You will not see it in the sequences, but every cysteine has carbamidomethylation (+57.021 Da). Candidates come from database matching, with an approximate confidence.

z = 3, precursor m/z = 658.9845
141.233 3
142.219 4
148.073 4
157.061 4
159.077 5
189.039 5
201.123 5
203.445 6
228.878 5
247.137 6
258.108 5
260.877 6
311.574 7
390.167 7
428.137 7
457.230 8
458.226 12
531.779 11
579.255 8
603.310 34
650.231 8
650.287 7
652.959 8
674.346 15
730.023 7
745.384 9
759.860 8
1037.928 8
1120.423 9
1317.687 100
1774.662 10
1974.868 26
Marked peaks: 201.123 (b2) | 458.226 (b4) | 603.310 (y6) | 674.346 (y7) | 745.384 (y8)
Likeliest peptide: LSEQPQSAASGSSAAGPSQSK (0.90)
Formula: C79H131N25O34
Theoretical neutral mass: 1973.9290 Da
Mass error: +1.3 ppm
Cleavages seen: 5 of 20
Source protein: SWI/SNF-related matrix-associated actin-dependent regulator of chromatin subfamily A-like protein 1 (Smarcal1, Q8BJL0)
Location: 28-48

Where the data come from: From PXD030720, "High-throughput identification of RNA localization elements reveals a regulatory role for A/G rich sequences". The sample originates from Mus musculus. Conditions of this sample: material: RNA pull-down eluate from differentiated neuronal cell lysate; extract: desthiobiotinylated RNA affinity purification. The protease used was trypsin. Measurements were performed with Q Exactive HF as the instrument. Fragments with a clear isotope pattern were recalculated as singly charged ions.